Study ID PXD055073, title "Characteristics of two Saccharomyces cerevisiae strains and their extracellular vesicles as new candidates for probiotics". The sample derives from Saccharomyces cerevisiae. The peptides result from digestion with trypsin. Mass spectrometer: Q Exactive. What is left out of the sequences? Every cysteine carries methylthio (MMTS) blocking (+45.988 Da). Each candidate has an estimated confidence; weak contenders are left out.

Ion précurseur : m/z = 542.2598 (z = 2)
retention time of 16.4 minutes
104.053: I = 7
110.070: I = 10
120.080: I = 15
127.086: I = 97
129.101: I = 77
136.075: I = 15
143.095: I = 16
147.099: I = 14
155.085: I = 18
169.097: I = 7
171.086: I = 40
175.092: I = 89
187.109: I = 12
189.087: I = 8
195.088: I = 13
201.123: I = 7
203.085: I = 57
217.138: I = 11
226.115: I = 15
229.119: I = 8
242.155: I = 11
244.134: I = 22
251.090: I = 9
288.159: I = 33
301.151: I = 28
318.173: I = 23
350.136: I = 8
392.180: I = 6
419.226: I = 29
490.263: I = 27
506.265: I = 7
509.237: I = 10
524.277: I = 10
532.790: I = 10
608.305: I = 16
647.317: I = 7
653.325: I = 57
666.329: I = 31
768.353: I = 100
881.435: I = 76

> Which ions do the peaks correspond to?
318.173 is y3, 419.226 is y4, 490.263 is y5, 653.325 is y6, 768.353 is y7, 881.435 is y8, 203.085 is b2, 129.101 is y1-H2O, 187.109 is y2-NH3, 301.151 is y3-NH3, 175.092 is a2, 201.123 is int(ID-CO), 229.119 is int(ID), 350.136 is int(DYA), 392.180 is int(IDY), 104.053 is imm. M, 136.075 is imm. Y

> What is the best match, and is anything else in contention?
AMIDYATNGK
Certainty: 0.99

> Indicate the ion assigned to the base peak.
You are looking at y7 at m/z 768.353, which corresponds to the last 7 residues (DYATNGK), charge 1+.

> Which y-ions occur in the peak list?
y3, y4, y5, y6, y7 and y8.

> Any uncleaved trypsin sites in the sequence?
Missed cleavages: none.